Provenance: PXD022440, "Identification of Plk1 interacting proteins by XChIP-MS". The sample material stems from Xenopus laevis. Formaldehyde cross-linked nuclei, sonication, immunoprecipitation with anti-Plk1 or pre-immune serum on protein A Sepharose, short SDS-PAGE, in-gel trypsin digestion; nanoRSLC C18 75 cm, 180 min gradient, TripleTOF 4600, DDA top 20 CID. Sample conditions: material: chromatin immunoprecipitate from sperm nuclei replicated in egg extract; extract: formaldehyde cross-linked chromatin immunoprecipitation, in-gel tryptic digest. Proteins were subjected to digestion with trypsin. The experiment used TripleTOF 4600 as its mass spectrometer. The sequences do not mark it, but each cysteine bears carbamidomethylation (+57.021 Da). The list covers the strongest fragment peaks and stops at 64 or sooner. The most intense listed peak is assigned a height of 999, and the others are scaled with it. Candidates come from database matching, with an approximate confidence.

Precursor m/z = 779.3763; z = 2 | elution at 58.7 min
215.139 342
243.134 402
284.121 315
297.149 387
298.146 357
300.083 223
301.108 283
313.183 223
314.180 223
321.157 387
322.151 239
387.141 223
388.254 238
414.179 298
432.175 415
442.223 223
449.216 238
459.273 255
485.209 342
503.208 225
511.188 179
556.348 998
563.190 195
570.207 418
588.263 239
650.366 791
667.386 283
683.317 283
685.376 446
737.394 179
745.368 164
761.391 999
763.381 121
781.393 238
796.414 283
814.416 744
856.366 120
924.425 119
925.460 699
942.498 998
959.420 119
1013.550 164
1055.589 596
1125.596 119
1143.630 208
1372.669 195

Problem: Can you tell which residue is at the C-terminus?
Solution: That is lysine (K).

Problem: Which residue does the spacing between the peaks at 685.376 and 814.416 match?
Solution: The interval measures 129.040 and matches glutamate (E), residue mass 129.043.

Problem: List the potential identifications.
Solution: ANDDSIQEEPAQLK
Estimated probability: 0.99

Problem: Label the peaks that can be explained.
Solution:
388.254  y3
556.348  y5
667.386  y6-18
685.376  y6
796.414  y7-18
814.416  y7
925.460  y8-17
942.498  y8
1055.589  y9
1125.596  y10-17
1372.669  y12

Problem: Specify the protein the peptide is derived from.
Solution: Inner centromere protein A (incenp-a, O13024), residues 108 to 121 (other genes whose proteins hold it: 2).

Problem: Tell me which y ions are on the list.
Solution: y3, y5, y6, y7, y8, y9 and y12.

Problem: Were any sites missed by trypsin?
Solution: Zero missed sites.

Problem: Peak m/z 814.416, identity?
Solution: The annotation at m/z 814.416 is y7, which stands for the last 7 residues (EEPAQLK), charge 1+.